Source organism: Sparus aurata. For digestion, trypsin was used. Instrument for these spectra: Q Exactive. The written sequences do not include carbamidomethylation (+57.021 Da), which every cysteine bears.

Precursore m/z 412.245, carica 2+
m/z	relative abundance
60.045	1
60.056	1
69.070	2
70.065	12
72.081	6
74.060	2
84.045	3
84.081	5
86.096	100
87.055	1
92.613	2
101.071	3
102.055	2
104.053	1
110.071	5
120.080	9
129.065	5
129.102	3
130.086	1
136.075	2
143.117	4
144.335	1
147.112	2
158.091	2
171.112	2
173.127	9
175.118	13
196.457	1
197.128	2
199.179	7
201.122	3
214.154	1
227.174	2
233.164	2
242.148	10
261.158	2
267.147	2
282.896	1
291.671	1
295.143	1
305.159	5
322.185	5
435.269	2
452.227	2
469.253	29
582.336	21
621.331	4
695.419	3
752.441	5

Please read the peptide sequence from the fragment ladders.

The precursor m/z of 412.245 at charge 2+ translates to a neutral mass of 822.475 Da.

Reading from the C-terminal end, the y series starts at water plus a proton (19.018):
y1 175.118: +156.100 = R
y2 322.185: +147.067 = F
y3 469.253: +147.068 = F
y4 582.336: +113.083 = L/I
y5 695.419: +113.083 = L/I
y6 752.441: +57.022 = G
Step from the last y ion to MH+: 71.04 = A

The b series is read from the N-terminus and starts from a proton (1.007):
b 129.065: +128.058 = possibly Q, or A + G
b 242.148: +113.083 = L/I

The matching peptide is AGLIFFR; 822.475 Da is its calculated mass. The masses do not tell L from I, so that choice is not read from the ladders.

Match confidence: 99%
Ion assignments: 86.096 -> imm. L/I | 101.071 -> a2 | 120.080 -> imm. F | 129.065 -> b2 | 143.117 -> GL-CO internal | 158.091 -> y1-NH3 | 171.112 -> GL internal | 175.118 -> y1 | 199.179 -> LI-CO internal | 214.154 -> a3 | 227.174 -> LI internal | 233.164 -> IF-CO internal | 242.148 -> b3 | 261.158 -> IF internal | 267.147 -> FF-CO internal | 291.671 -> y4²⁺ | 295.143 -> FF internal | 305.159 -> y2-NH3 | 322.185 -> y2 | 452.227 -> y3-NH3 | 469.253 -> y3 | 582.336 -> y4 | 695.419 -> y5 | 752.441 -> y6